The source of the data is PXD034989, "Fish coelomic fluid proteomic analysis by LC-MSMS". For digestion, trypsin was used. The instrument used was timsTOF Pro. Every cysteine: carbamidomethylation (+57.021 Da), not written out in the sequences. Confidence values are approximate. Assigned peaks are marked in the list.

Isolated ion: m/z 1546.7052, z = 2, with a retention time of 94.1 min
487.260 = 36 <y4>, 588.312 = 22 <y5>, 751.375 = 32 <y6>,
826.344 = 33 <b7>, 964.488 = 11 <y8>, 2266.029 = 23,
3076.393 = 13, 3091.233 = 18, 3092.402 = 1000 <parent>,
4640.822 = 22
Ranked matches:
- SMMLDFTPPEVSEDCLYLNVYTPSQR - 60%
Observed mass: 3091.396 Da